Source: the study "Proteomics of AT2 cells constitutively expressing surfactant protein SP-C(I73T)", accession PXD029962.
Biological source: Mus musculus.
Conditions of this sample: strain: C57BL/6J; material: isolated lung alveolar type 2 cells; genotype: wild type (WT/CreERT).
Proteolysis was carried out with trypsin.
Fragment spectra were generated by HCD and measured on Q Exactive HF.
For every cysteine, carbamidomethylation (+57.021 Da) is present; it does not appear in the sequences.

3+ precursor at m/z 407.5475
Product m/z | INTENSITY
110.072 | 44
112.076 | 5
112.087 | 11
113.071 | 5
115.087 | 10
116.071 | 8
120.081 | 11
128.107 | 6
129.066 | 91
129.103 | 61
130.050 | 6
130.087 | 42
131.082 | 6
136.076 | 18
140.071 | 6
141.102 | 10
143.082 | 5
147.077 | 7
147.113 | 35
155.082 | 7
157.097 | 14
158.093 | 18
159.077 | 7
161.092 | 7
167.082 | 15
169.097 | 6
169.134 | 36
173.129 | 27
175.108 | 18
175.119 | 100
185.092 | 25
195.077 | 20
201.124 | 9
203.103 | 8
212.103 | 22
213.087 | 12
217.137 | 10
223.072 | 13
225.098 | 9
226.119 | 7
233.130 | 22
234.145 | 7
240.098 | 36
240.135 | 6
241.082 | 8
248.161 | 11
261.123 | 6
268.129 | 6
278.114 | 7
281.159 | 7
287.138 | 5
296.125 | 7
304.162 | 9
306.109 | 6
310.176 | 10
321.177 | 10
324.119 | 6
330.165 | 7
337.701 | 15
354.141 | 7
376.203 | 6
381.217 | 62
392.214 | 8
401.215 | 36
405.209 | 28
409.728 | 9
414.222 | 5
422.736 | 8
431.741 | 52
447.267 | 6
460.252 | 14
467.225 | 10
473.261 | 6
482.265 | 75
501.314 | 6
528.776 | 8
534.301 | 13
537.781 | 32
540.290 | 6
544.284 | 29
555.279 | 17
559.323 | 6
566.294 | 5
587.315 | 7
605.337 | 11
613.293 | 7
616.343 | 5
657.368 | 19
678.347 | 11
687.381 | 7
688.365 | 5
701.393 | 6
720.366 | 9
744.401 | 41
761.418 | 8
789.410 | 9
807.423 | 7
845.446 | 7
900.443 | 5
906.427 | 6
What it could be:
#1 EQTTSLRTER [99%]
Molecular formula: C48H85N17O20
Calculated monoisotopic mass: 1219.6157 Da
Matched intensity: 36%
Bonds covered: 8 of 9
Species: Mus musculus
Neutral mass: 1219.621 Da
Order not fixed by the main ion series: E1-Q2
Annotated peaks: 175.119 [y1], 482.265 [y8++], 381.217 [y6++], 431.741 [y7++], 744.401 [y6-NH3], 240.098 [b2-H2O], 537.781 [y9-NH3++], 544.284 [y4-NH3], 405.209 [y3], 657.368 [y5-NH3], 158.093 [y1-NH3], 337.701 [y5++], 112.087 [R-NH3 immonium], 304.162 [y2], 241.082 [b2-NH3], 422.736 [y7-H2O++], 845.446 [y7-NH3], 281.159 [y4++], 473.261 [y8-H2O++], 900.443 [b8-NH3], 287.138 [y2-NH3]